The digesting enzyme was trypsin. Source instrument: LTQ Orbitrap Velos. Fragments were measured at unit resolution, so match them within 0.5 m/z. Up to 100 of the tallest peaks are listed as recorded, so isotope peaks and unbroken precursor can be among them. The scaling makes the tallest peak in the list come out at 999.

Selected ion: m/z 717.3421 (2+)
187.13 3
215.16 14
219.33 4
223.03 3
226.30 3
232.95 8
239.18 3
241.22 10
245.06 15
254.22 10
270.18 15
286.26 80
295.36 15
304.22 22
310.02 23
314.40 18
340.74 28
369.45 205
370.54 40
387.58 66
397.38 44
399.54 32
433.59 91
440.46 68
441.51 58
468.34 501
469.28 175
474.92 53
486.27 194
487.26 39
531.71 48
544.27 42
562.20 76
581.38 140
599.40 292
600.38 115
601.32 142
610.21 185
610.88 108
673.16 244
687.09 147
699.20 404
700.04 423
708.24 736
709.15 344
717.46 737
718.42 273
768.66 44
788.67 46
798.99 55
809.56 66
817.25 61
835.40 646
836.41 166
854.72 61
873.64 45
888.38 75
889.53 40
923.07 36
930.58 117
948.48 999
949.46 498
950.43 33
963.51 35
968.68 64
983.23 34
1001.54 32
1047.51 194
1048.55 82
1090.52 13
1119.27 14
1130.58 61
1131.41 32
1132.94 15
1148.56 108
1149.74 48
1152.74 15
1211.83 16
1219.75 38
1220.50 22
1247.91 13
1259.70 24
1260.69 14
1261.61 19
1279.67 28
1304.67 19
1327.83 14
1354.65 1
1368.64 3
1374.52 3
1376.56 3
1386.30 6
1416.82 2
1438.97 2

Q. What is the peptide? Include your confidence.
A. {"DVATVIDGTEEER": "99%"}

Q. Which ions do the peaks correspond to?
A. y2 (304.22), b5-H2O (468.34), b5-H2O isotope (469.28), y8++ (474.92), b5 (486.27), b5 isotope (487.26), y4-H2O (544.27), y4 (562.20), b6-H2O (581.38), b6 (599.40), b6 isotope (600.38), y11-H2O++ (601.32), y11++ (610.21), precursor-H2O++ (708.24), y7 (835.40), y7 isotope (836.41), y8 (948.48), y8 isotope (949.46), b10 (1001.54), y9 (1047.51), y9 isotope (1048.55), y10 (1148.56), y10 isotope (1149.74), y11 (1219.75), b12 (1259.70), b12 isotope (1260.69)

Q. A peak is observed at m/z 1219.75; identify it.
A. That peak, m/z 1219.75, is y11: the last 11 residues (ATVIDGTEEER), charge 1+.

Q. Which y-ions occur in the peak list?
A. y2, y4, y7, y8, y9, y10 and y11.

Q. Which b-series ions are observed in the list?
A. b5, b6, b10 and b12.